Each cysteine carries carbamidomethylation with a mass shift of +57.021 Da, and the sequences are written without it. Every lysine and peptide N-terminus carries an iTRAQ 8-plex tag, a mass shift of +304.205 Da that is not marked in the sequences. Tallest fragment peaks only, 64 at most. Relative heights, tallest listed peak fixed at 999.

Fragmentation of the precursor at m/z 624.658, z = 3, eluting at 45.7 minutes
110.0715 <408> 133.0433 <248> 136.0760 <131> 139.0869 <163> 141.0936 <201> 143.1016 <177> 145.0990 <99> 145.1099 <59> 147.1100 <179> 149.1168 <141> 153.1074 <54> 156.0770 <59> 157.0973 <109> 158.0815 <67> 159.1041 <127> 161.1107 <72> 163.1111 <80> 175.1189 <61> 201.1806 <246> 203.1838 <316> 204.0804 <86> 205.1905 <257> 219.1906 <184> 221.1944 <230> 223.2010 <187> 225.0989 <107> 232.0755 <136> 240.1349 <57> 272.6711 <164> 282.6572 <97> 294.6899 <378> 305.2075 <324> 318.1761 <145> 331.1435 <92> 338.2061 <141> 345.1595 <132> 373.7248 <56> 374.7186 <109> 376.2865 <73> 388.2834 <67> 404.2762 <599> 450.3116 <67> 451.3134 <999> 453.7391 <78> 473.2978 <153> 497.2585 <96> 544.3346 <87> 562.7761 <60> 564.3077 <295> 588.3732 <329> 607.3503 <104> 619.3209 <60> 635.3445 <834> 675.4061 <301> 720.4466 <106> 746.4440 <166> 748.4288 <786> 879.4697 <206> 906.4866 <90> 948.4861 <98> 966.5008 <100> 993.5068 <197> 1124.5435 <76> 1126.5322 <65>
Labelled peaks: 451.3134 [y1 +K], 588.3732 [y2 +H], 294.6899 [y2 2+], 675.4061 [y3 +S], 338.2061 [y3 2+], 746.4440 [y4 +A], 373.7248 [y4 2+], 453.7391 [y5 2+ +C], 993.5068 [y6 +S], 497.2585 [y6 2+], 1124.5435 [y7 +M], 562.7761 [y7 2+], 619.3209 [y8 2+ +L], 404.2762 [b1 +V], 564.3077 [b2 +C], 635.3445 [b3 +A], 748.4288 [b4 +L], 879.4697 [b5 +M], 966.5008 [b6 +S], 1126.5322 [b7 +C], 948.4861 [b6-H2O], 376.2865 [a1], 607.3503 [a3], 204.0804 [internal-CA-CO], 225.0989 [internal-SH], 232.0755 [internal-CA], 345.1595 [internal-CAL], 110.0715 [imm H], 133.0433 [imm C(cam)]
Suggested sequence: VCALMSCASHK (confidence 0.99)
Chemical formula: C64[13C]14H134N22[15N]2O22S3 | Theoretical neutral mass: 1870.9677 Da | Observed mass: 1870.952 Da | Stretches of unproven order: none

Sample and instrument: Sample: Sus scrofa domesticus. Protein digestion was performed with trypsin. Instrument = Orbitrap Fusion; fragmentation = HCD.